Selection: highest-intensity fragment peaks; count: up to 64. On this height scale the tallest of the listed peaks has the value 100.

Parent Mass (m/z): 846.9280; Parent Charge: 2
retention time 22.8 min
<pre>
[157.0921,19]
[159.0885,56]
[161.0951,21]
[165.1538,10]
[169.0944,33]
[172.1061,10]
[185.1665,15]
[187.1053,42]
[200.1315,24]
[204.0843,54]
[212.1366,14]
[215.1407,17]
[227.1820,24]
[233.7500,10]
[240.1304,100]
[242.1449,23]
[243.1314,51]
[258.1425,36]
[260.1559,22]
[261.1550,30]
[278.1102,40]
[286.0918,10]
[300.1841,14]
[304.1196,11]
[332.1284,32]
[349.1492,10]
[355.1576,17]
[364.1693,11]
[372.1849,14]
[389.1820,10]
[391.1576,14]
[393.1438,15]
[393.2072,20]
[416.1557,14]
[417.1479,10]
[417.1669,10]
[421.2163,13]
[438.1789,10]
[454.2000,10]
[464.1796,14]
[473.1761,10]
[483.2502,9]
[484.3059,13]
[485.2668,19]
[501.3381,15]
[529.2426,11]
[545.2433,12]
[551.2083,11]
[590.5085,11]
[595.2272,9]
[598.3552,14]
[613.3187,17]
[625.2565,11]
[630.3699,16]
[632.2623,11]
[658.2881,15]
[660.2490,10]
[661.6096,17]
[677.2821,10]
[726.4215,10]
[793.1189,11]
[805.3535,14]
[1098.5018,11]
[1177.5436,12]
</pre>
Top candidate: VSAYNDWINEKIQL
Conf.: 90%
Modifications: none
Chemical formula: C77H117N19O24
Cleavages seen: 6 of 13
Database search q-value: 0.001
Order not shown by the fragments: V1-S2, N5-N9, K11-I12, Q13-L14
Assigned peaks: 240.1304 (b3-H2O), 159.0885 (immonium W), 243.1314 (y2-NH3), 187.1053 (b2), 258.1425 (b3), 169.0944 (b2-H2O), 242.1449 (y2-H2O), 260.1559 (y2), 393.2072 (a4), 485.2668 (internal INEK), 630.3699 (y5), 501.3381 (y4), 372.1849 (internal NEK), 421.2163 (b4), 484.3059 (y4-NH3), 632.2623 (b6-H2O), 349.1492 (internal AYN), 726.4215 (y6-H2O)

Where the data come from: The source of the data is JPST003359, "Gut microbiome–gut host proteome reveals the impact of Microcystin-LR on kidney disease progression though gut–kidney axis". Digest: trypsin.